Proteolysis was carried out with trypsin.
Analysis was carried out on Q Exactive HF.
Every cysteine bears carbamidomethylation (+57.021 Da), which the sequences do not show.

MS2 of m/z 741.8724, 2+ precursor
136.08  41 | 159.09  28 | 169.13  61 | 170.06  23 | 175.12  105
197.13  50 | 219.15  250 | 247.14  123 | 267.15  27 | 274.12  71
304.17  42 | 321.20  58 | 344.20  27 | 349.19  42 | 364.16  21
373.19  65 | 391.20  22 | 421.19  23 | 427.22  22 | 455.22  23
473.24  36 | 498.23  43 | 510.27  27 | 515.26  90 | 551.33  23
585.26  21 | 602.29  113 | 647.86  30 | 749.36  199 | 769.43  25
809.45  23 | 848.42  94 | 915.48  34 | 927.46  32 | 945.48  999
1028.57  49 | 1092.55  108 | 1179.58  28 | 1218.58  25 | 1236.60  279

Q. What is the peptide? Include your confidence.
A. FVGSFPVFSPAGDR
How sure: 0.99

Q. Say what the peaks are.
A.
m/z 169.13: internal PV-CO
m/z 175.12: y(1)
m/z 197.13: internal PV
m/z 219.15: a(2)
m/z 247.14: b(2)
m/z 304.17: b(3)
m/z 344.20: internal FPV
m/z 373.19: b(4)-H2O
m/z 391.20: b(4)
m/z 473.24: y(9)++
m/z 498.23: y(5)-NH3
m/z 515.26: y(5)
m/z 585.26: y(6)-NH3
m/z 602.29: y(6)
m/z 749.36: y(7)
m/z 848.42: y(8)
m/z 927.46: y(9)-H2O
m/z 945.48: y(9)
m/z 1092.55: y(10)
m/z 1179.58: y(11)
m/z 1218.58: y(12)-H2O
m/z 1236.60: y(12)

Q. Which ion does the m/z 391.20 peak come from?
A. The peak at m/z 391.20 is the ion b(4), which here means the first 4 residues (FVGS), charge 1+.

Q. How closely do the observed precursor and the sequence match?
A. The mass error is 0.0 ppm, as the calculated m/z is 741.8724.

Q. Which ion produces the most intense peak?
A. The identity of the m/z 945.48 peak is y(9): the last 9 residues (PVFSPAGDR), charge 1+.